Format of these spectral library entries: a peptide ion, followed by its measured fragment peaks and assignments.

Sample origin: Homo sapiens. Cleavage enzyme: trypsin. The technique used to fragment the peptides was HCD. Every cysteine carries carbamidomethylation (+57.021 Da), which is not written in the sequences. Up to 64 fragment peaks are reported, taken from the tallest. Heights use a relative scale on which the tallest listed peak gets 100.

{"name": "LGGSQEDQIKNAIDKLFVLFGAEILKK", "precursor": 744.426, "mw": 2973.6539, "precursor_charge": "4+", "ions": [[120.0808, 29.7, "imm(F)"], [129.1023, 100.0, "y1-H2O+"], [143.1180, 21.2, "a2+"], [147.1129, 13.6, "y1+"], [171.1129, 41.0, "b2+"], [190.0535, 7.6], [197.1650, 6.7], [216.0978, 8.5, "int. SQ"], [219.1492, 9.5], [226.1188, 11.4], [228.1343, 17.2, "b3+"], [233.1649, 9.4, "int. LF-CO"], [242.1864, 19.5, "int. IK"], [244.1292, 19.8, "int. DK"], [258.1085, 13.6, "int. QE"], [261.1600, 12.7, "int. LF"], [275.2079, 28.1, "y2+"], [297.1561, 6.7, "b4-H2O+"], [315.1665, 6.5, "b4+"], [360.2279, 7.9, "int. LFV"], [371.1925, 16.4, "int. GAEI"], [373.1355, 9.4, "int. QED"], [388.2918, 21.7, "y3+"], [405.1766, 9.5, "int. FGAE"], [453.2764, 6.7, "y8++"], [484.2761, 8.4], [490.2648, 7.9], [501.3761, 12.9, "y4+"], [518.2606, 16.6], [542.2939, 8.0], [603.3504, 12.9], [630.4193, 8.7, "y5+"], [631.3449, 18.9], [701.4551, 9.1, "y6+"], [716.4340, 7.9], [758.4769, 62.5, "y7+"], [770.9014, 6.6], [777.4503, 9.2], [783.4767, 8.1], [790.4080, 7.7, "b15-H2O++"], [790.9080, 11.7, "b15-H2O++ M+1"], [799.4119, 15.8, "b15++"], [799.9139, 17.0, "b15++ M+1"], [815.3519, 13.8, "b8+"], [829.4771, 8.8], [859.4528, 6.4], [872.9474, 6.9], [873.4470, 10.4], [890.5354, 8.1], [905.5459, 69.1, "y8+"], [922.4796, 8.2], [928.5458, 8.6], [954.5321, 7.9, "y26+++"], [954.8645, 18.8, "y26+++ M+1"], [1018.6298, 65.1, "y9+"], [1024.6218, 9.8], [1075.6152, 16.0], [1117.6973, 34.9, "y10+"], [1128.5265, 8.1], [1204.6578, 11.9], [1241.6110, 12.5, "b12+"], [1264.7672, 35.1, "y11+"], [1356.6376, 11.3], [1377.8495, 15.4, "y12+"]]}
Chance of being right: 99%

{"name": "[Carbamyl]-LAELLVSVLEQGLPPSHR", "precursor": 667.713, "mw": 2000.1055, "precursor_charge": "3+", "ions": [[120.0804, 21.3], [129.1021, 61.6, "a1+"], [136.0756, 15.6], [143.1177, 9.3], [147.1127, 11.8], [157.0970, 24.1, "b1+"], [157.1332, 9.9], [172.8170, 6.0], [175.1187, 19.0, "y1+"], [184.0729, 29.3], [185.1288, 9.5], [187.1074, 12.8, "int. VS"], [199.1802, 11.0, "int. LL-CO"], [207.1127, 6.0], [213.1594, 10.2, "int. LV"], [215.1387, 15.4, "int. EL-CO"], [218.1491, 7.9], [227.1751, 13.6, "int. LL"], [228.1340, 31.7, "b2+"], [232.1403, 7.9], [243.1338, 11.7, "int. EL"], [244.1658, 6.7], [314.1714, 25.2, "int. AEL"], [357.1766, 38.7, "b3+"], [419.2018, 6.7, "int. PPSH"], [421.0211, 5.9], [470.2590, 16.9, "b4+"], [496.2622, 6.7, "y4+"], [524.3039, 6.7], [555.8578, 9.3], [583.3438, 6.2, "b5+"], [593.3139, 100.0, "y5+"], [594.3618, 6.1], [628.5789, 6.2], [706.3983, 6.8, "y6+"], [745.2700, 6.3], [750.9629, 6.1], [763.4186, 20.4, "y7+"], [787.3898, 7.5], [791.7214, 6.5], [850.5759, 6.1], [863.4025, 9.8], [891.4783, 25.5, "y8+"], [903.5435, 6.0], [923.0125, 15.3, "y17++"], [969.8311, 6.4], [1020.5204, 18.3, "y9+"], [1027.8097, 6.5], [1054.6931, 9.2], [1082.2924, 7.0], [1104.5204, 10.1], [1133.6051, 33.1, "y10+"], [1232.6759, 9.2, "y11+"], [1275.0398, 6.5], [1284.6768, 6.7], [1319.6982, 16.3, "y12+"], [1408.7979, 11.1, "b13+"], [1418.7677, 10.5, "y13+"], [1447.9705, 6.0], [1591.6063, 6.7], [1658.4253, 6.8], [1676.4014, 8.6], [1758.3278, 6.6], [1939.8926, 6.9]]}
Chance of being right: 99%

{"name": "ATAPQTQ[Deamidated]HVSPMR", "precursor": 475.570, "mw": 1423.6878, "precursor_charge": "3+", "ions": [[100.0760, 23.3], [101.0711, 20.5, "imm(Q)"], [102.0554, 12.7], [110.0715, 46.3, "imm(H)"], [112.0871, 9.5, "imm(R-NH3)"], [115.0870, 11.6], [120.0808, 33.8], [127.0864, 14.7], [129.1022, 100.0], [130.0864, 20.1], [131.0815, 12.4], [136.0756, 25.0], [141.1022, 8.6, "int. AP-CO"], [145.0970, 42.3, "a2+"], [147.1126, 29.1], [155.0813, 60.9, "b2-H2O+"], [157.1337, 10.4], [159.0763, 10.2], [169.0974, 12.2, "int. AP"], [173.0920, 35.0, "b2+"], [173.1280, 35.2], [175.1188, 57.4, "y1+"], [181.0976, 13.1], [186.1234, 21.5], [187.1078, 8.8, "int. VS"], [187.1441, 8.7], [189.0872, 9.4], [193.0971, 9.3], [198.1239, 11.0], [201.1230, 21.8], [226.1183, 49.8, "b3-H2O+"], [232.1408, 9.1], [235.1074, 28.7], [304.1400, 13.3], [363.6902, 9.0, "y6++"], [394.5281, 34.1, "y10+++"], [403.2088, 15.8, "y3+"], [419.2235, 9.9], [429.7676, 12.8], [442.7577, 36.1], [443.7487, 10.0], [460.2325, 10.6], [478.7355, 8.7, "y8++"], [490.2436, 39.5, "y4+"], [533.7567, 12.4, "y9-H2O++"], [534.2529, 25.3, "y9-NH3++"], [542.7642, 11.5, "y9++"], [545.2669, 13.2], [550.2531, 9.7], [574.2737, 10.1], [582.2801, 8.4, "y10-H2O++"], [582.7841, 8.7, "y10-NH3++"], [589.3124, 16.7, "y5+"], [591.2901, 60.3, "y10++"], [626.8053, 17.2, "y11++"], [627.3139, 18.7], [651.3447, 9.2], [726.3715, 21.6, "y6+"], [751.4266, 9.4], [753.4271, 10.7], [822.4651, 11.0], [855.4041, 8.8, "y7+"], [956.4653, 27.6, "y8+"], [1084.5155, 9.4, "y9+"]]}
Chance of being right: 99%